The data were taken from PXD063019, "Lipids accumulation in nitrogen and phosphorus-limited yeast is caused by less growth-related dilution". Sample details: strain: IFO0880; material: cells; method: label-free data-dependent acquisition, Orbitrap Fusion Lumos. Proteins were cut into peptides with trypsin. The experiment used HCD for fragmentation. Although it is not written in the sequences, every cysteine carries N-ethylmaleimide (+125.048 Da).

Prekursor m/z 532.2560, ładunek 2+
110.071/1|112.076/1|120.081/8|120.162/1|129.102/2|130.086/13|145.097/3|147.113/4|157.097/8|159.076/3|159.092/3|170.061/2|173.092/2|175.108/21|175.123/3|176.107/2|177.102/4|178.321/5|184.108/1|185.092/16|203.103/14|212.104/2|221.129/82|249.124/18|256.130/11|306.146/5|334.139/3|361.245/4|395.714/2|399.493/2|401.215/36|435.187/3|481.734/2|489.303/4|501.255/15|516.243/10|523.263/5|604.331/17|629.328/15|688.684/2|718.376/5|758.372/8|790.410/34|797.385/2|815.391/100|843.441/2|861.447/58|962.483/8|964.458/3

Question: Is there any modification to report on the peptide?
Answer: No modification to report.

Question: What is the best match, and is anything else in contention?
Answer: TFGEIDPER
Confidence: near certain
Alternative assignments: none close

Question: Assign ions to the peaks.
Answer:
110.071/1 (n/a)|112.076/1 (n/a)|120.081/8 (immonium F)|120.162/1 (n/a)|129.102/2 (n/a)|130.086/13 (n/a)|145.097/3 (n/a)|147.113/4 (n/a)|157.097/8 (n/a)|159.076/3 (n/a)|159.092/3 (n/a)|170.061/2 (n/a)|173.092/2 (n/a)|175.108/21 (n/a)|175.123/3 (n/a)|176.107/2 (n/a)|177.102/4 (n/a)|178.321/5 (n/a)|184.108/1 (n/a)|185.092/16 (n/a)|203.103/14 (n/a)|212.104/2 (n/a)|221.129/82 (a2)|249.124/18 (b2)|256.130/11 (n/a)|306.146/5 (b3)|334.139/3 (internal FGE)|361.245/4 (n/a)|395.714/2 (n/a)|399.493/2 (n/a)|401.215/36 (y3)|435.187/3 (b4)|481.734/2 (y8^2)|489.303/4 (n/a)|501.255/15 (n/a)|516.243/10 (y4)|523.263/5 (n/a)|604.331/17 (n/a)|629.328/15 (y5)|688.684/2 (n/a)|718.376/5 (n/a)|758.372/8 (y6)|790.410/34 (n/a)|797.385/2 (y7-H2O)|815.391/100 (y7)|843.441/2 (n/a)|861.447/58 (n/a)|962.483/8 (n/a)|964.458/3 (n/a)
Apparently also in the isolation window: TTAWDQTLK (2+), giving y1 147.113, b2 203.103, y3 361.245, y4 489.303, y5 604.331, y6 790.410, y7 861.447